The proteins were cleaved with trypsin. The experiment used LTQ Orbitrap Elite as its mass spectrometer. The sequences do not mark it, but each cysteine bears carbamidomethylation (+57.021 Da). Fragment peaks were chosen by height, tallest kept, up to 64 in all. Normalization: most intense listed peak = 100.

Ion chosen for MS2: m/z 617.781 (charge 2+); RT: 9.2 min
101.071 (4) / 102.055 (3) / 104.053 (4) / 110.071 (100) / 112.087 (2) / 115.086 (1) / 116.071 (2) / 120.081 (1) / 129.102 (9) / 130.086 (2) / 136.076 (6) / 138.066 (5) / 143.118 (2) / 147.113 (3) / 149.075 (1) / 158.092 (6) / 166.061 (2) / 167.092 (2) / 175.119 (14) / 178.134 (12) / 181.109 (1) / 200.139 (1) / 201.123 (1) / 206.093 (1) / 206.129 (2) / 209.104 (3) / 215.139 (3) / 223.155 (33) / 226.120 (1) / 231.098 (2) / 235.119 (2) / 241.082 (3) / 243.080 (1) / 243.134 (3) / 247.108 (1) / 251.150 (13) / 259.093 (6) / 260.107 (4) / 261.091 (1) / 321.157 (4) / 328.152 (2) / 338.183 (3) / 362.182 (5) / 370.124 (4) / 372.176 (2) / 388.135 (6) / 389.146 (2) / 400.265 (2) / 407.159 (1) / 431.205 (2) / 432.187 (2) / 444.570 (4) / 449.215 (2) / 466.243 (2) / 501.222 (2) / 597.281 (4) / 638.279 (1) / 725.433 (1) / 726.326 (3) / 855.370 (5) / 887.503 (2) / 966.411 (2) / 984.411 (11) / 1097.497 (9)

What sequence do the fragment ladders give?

The 2+ precursor at m/z 617.781 corresponds to a neutral mass of 1233.547 Da.

y ladder, read from the C-terminal end, beginning with water plus a proton (19.018):
y1 175.119: +156.101 = R
y2 338.183: +163.064 = Y
y3 466.243: +128.060 = Q
y4 597.281: +131.038 = M
y5 726.326: +129.045 = E
y6 855.370: +129.044 = E
y7 984.411: +129.041 = E
y8 1097.497: +113.086 = L/I
Delta (MH+ - last y): 137.06 = H

b ladder as read from the N-terminus, with a proton (1.007) as the base:
b2 251.150: +250.143 = a gap that could be H + L/I
b 638.279: +387.129 = an unresolved gap

The peptide assignment is HLEEEMQYR, for which the calculated mass is 1233.545 Da. Caveat: nothing in these steps tells L from I.

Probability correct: 99%
Assigned peaks: imm(H) (110.071), a2 (223.155), y1 (175.119), b2 (251.150), y7 (984.411), y8 (1097.497), imm(Y) (136.076), int EEE (388.135), y1-NH3 (158.092), int EE (259.093), b3-H2O (362.182), y6 (855.370), y4 (597.281), int EEE-H2O (370.124), y2-NH3 (321.157), int MQ (260.107), imm(Q) (101.071), imm(M) (104.053), int LE (243.134), y5 (726.326), int EE-H2O (241.082), y2 (338.183), imm(E) (102.055), int LE-CO (215.139), imm(R-NH3) (112.087), int LEEE (501.222), int LEE (372.176), y3 (466.243), int EE-CO (231.098), y3-NH3 (449.215), int EM-H2O (243.080), b5 (638.279), int EM (261.091)